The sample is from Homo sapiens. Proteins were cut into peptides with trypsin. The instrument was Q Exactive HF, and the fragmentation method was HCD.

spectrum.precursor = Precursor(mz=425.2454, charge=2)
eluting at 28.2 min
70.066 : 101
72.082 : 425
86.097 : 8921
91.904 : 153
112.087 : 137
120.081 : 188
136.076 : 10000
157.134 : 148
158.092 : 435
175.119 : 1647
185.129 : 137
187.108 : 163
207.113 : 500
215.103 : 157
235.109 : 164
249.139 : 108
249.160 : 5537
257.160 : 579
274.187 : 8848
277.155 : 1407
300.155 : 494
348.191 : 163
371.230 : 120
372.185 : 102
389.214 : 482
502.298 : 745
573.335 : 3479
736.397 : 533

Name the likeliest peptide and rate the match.
LYALDVR, confident

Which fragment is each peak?
immonium Y	136.076
immonium L/I	86.097
y2	274.187
a2	249.160
y5	573.335
y1	175.119
b2	277.155
y4	502.298
y2-NH3	257.160
y6	736.397
YA-CO internal	207.113
ALD internal	300.155
y3	389.214
y1-NH3	158.092
immonium V	72.082
YA internal	235.109
DV-CO internal	187.108
b3	348.191
DV internal	215.103
AL-CO internal	157.134
immonium R-NH3	112.087
AL internal	185.129
y3-NH3	372.185

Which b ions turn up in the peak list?
b2 and b3.

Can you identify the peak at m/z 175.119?
Ion: y1. m/z: 175.119. Corresponds to the last residue (R), charge 1+.

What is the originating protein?
Pre-mRNA cleavage complex 2 protein Pcf11 (PCF11, O94913), residues 131 to 137.

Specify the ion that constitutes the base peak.
That peak, m/z 136.076, is immonium Y: the immonium ion of tyrosine.